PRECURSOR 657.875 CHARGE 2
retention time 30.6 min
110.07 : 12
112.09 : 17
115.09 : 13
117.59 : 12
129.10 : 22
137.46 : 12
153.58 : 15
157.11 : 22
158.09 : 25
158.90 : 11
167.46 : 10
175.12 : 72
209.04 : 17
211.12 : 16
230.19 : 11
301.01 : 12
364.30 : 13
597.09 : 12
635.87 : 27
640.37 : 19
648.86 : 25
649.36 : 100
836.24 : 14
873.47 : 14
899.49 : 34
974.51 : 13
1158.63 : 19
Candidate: RALTTQVEQLR (prob. 0.99)
Modifications: none
Formula: C55H99N19O18
Backbone bonds with an ion: 5 of 10
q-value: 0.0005
Protein: Serine--tRNA ligase (serS, A0A0K2GAW0)
Taxon: Nitrospira moscoviensis
Neutral mass: 1313.735 Da
Fragment ions: 175.12 is y1; 873.47 is y7; 974.51 is y8; 1158.63 is y10; 899.49 is b8; 158.09 is y1-NH3; 211.12 is b2-NH3; 648.86 is precursor-H2O++; 649.36 is precursor-NH3++; 112.09 is Imm-R-NH3

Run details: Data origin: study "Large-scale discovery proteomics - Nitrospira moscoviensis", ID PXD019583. Source species: Nitrospira moscoviensis. Recorded for this sample: run type: fraction series; strain: M-1; genome: NZ_CP011801.1; material: cells; medium: NOB mineral salts medium with nitrite; setting: membrane bioreactor, steady state; extract: soluble protein fraction, high pH reversed-phase fractionated; fraction: high pH fraction 3. Digestion: trypsin. Spectra from Q Exactive.